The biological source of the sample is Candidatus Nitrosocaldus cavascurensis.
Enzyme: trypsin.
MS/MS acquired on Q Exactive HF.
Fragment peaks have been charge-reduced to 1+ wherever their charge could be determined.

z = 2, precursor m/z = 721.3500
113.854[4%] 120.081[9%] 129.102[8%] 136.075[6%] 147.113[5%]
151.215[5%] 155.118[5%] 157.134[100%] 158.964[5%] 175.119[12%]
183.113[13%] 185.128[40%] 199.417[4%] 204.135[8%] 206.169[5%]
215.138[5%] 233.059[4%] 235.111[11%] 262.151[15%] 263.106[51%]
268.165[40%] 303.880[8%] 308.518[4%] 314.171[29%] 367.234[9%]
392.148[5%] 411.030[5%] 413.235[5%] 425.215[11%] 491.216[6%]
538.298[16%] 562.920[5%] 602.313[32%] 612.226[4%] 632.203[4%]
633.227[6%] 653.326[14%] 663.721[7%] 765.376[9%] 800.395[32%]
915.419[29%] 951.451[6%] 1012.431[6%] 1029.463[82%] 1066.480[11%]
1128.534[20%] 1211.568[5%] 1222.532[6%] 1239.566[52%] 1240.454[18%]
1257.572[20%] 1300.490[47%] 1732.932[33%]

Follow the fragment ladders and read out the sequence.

A precursor at m/z 721.3500 with charge 2+ means a neutral mass of 1440.685 Da.

y-ion series, C-terminus onward, starting at 19.018 (water plus a proton):
y1 175.119: +156.101 = R
y2 262.151: +87.032 = S
y3 425.215: +163.064 = Y
y4 538.298: +113.083 = L/I
y5 653.326: +115.028 = D
y6 800.395: +147.069 = F
y7 915.419: +115.024 = D
y8 1029.463: +114.044 = N
y9 1128.534: +99.071 = V
y10 1257.572: +129.038 = a gap consistent with E
Mass difference, last y ion to MH+: 184.12 = a gap that may be A + L/I (this step gives no order)

b ladder from the N-terminus, baseline proton = 1.007:
b2 185.128: +184.121 = a gap that may be A + L/I (this step gives no order)
b3 314.171: +129.043 = a gap consistent with E
b4 413.235: +99.064 = V

Partial sequence: [184.121 Da][129.043 Da]VNDFDLYSR. Read L as L or I.

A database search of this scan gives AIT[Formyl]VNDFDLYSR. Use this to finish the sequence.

AI weighs 184.121, for the gap of 184.121.
T[Formyl] weighs 129.043, for the gap of 129.043.
Total: 1440.689 Da calculated, 1440.685 Da from the precursor.

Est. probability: 90%
Ion assignments:
m/z 120.081: Imm-F
m/z 136.075: Imm-Y
m/z 157.134: a2
m/z 175.119: y1
m/z 185.128: b2
m/z 262.151: y2
m/z 314.171: b3
m/z 413.235: b4
m/z 425.215: y3
m/z 491.216: internal DFDL
m/z 538.298: y4
m/z 653.326: y5
m/z 800.395: y6
m/z 915.419: y7
m/z 1012.431: y8-NH3
m/z 1029.463: y8
m/z 1128.534: y9
m/z 1239.566: y10-H2O
m/z 1257.572: y10